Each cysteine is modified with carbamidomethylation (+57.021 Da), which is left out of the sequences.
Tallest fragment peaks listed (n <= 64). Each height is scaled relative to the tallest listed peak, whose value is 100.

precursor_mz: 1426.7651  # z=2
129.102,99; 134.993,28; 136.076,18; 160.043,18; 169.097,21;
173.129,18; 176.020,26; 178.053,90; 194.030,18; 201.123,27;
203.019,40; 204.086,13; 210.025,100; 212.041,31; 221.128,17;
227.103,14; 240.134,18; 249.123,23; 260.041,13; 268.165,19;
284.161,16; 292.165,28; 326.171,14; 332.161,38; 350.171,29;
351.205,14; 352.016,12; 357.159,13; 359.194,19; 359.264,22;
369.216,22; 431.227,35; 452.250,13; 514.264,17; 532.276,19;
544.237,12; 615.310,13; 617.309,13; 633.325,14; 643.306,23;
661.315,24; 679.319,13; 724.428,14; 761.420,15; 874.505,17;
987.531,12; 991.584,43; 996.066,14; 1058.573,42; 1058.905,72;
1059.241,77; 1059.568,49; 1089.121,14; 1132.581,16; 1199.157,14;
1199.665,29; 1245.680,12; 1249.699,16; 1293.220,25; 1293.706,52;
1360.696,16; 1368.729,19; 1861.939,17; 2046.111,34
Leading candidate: TFTVTEKPEVIDASELTPAVTTYKLV
Estimated confidence: high, 90%
Modifications: none | Formula: C130H210N28O43 | Calculated mass: 2851.5107 Da | Mass error: +1.7 ppm | Share of listed intensity explained: 31% | Bond coverage: 10 of 25 | Protein's organism: Streptococcus sp. | Observed mass: 2851.516 Da
Labelled peaks: y24-18^2 (1293.71); y9 (991.58); b3-18 (332.16); b4-18 (431.23); y19 (2046.11); b3 (350.17); b6-18 (661.32); b2 (249.12); y3 (359.26); int TPAV (369.22); int TEK (359.19); b5-18 (532.28); int PAV (268.17); imm Y (136.08); a2 (221.13); b17 (1861.94); b10 (1132.58); b12 (1360.70); y6 (724.43); int PEV (326.17); int PAVTTY (633.33); b6 (679.32); b11 (1245.68)

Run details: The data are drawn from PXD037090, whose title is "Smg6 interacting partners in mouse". The sample was prepared from Mus musculus. Sample details: material: testis lysate; treatment: immunoprecipitation with anti-SMG6. Peptides were produced with trypsin as the protease. These are HCD spectra acquired on LTQ Orbitrap Elite.